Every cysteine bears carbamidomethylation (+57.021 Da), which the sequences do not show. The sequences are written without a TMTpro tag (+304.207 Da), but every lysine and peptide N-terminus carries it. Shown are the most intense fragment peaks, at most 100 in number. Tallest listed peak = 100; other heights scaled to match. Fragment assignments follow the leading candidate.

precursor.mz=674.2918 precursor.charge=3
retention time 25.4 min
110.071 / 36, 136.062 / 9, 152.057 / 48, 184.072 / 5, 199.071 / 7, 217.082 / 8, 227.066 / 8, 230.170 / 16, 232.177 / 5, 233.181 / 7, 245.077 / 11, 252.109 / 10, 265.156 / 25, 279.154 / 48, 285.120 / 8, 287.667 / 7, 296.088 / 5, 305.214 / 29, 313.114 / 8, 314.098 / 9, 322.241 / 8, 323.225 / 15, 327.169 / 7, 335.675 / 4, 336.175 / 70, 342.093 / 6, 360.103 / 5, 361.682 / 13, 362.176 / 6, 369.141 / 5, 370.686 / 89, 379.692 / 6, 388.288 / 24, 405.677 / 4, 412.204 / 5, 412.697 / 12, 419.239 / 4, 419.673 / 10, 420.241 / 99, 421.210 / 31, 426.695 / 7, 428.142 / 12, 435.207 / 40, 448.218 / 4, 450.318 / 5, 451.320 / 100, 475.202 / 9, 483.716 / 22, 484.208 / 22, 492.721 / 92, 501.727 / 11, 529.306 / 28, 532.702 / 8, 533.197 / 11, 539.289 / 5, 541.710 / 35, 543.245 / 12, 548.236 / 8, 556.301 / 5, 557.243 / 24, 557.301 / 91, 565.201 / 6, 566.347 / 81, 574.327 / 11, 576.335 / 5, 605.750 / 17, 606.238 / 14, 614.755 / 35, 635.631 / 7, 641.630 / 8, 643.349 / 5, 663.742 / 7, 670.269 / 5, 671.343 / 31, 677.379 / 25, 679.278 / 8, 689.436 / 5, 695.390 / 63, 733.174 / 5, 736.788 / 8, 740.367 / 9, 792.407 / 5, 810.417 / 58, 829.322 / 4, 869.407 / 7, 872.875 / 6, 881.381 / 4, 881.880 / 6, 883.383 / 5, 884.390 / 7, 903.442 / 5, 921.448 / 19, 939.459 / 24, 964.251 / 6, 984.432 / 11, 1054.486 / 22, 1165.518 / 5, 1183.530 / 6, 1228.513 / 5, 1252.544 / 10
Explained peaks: {"451.320": "y1", "566.347": "y2", "695.390": "y3", "810.417": "y4", "939.459": "y5", "1054.486": "y6", "1183.530": "y7", "420.241": "b1", "557.301": "b2", "279.154": "b2^2", "671.343": "b3", "336.175": "b3^2", "419.673": "b4^2", "541.710": "b6^2", "663.742": "b8^2", "677.379": "y3-H2O", "792.407": "y4-H2O", "921.448": "y5-H2O", "1165.518": "y7-H2O", "1252.544": "y8-H3PO4", "539.289": "b2-H2O", "327.169": "b3-H2O^2", "740.367": "b4-H3PO4", "370.686": "b4-H3PO4^2", "869.407": "b5-H3PO4", "435.207": "b5-H3PO4^2", "984.432": "b6-H3PO4", "492.721": "b6-H3PO4^2", "532.702": "b6-H2O^2", "533.197": "b6-NH3^2", "557.243": "b7-H3PO4^2", "1228.513": "b8-H3PO4", "614.755": "b8-H3PO4^2", "679.278": "b9-H3PO4^2", "736.788": "b10-H3PO4^2", "529.306": "a2", "643.349": "a3", "641.630": "precursor-H3PO4^3", "217.082": "internal ED-CO", "227.066": "internal ED-H2O", "245.077": "internal ED", "252.109": "internal HN", "342.093": "internal DED-H2O", "360.103": "internal DED", "110.071": "immonium H", "305.214": "whole tag"}
Call: DHNS[Phospho]EDEDEDK
Estimated probability: 99%
Modifications: phosphorylation on S4 | Theoretical neutral mass: 2019.8556 Da | Explained intensity: 71% | Backbone bonds with an ion: 10 of 10 | Protein: Pre-mRNA-splicing factor SLU7 (SLU7, O95391) | Position in protein: 232-242 | Organism: Homo sapiens | Neutral mass: 2019.854 Da | Order taken from the database: none

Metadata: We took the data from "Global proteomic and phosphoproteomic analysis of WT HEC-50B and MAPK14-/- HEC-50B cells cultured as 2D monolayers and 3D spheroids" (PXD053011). The sample is from Homo sapiens. Sample conditions: strain: HEC-50B; material: cells; time: 12 days culture; extract: phosphopeptides (Fe-NTA enrichment); mixed conditions: wild type and MAPK14 knockout, 2D monolayer and 3D spheroid; fraction: 2. The protein sample was treated with trypsin for digestion. Spectra were recorded on Orbitrap Exploris 480 using HCD fragmentation.